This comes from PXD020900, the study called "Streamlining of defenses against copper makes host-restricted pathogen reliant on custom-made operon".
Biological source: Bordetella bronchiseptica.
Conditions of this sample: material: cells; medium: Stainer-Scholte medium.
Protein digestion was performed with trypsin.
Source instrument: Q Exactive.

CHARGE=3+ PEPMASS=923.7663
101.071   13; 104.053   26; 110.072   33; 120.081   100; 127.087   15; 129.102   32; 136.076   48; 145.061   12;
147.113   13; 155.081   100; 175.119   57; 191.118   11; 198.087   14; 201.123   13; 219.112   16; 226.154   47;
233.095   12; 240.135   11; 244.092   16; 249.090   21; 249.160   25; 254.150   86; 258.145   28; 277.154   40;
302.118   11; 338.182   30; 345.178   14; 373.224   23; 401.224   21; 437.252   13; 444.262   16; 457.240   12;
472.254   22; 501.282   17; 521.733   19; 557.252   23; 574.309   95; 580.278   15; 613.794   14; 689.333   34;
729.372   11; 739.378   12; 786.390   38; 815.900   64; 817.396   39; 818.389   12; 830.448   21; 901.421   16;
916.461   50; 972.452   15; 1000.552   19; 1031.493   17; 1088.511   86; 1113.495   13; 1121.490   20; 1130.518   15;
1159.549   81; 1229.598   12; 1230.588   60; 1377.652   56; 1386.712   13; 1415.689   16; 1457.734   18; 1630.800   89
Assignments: y1 +R at 175.119, y2 +Y at 338.182, y3 +V at 437.252, y4 +H at 574.309, y5 +D at 689.333, y6 +Q at 817.396, y7 +V at 916.461, y8 +D at 1031.493, y9 +G at 1088.511, y10 +A at 1159.549, y10^2 at 580.278, y11 +A at 1230.588, y12 +F at 1377.652, y15 +PGV at 1630.800, y15^2 at 815.900, b2 +SG at 145.061, b3 +L at 258.145, b4 +S at 345.178, b3-18 at 240.135, b12-18 at 1121.490, internal PG-28 at 127.087, internal PG at 155.081, internal FA-28 at 191.118, internal LS at 201.123, internal FA at 219.112, internal QD at 244.092, internal TM[Oxidation] at 249.090, internal VPG at 254.150, internal PGVFA at 472.254, immonium Q at 101.071, immonium M at 104.053, immonium H at 110.072, immonium F at 120.081, immonium Y at 136.076
Leading candidate: SGLSGMATM[Oxidation]TSVPGVFAAGDVQDHVYR - weak, 55%; alternatively SGLSGM[Oxidation]ATMTSVPGVFAAGDVQDHVYR - weak, 45%
The site of the modification is ambiguous.
Taxon: Bordetella bronchiseptica
Measured neutral mass: 2768.277 Da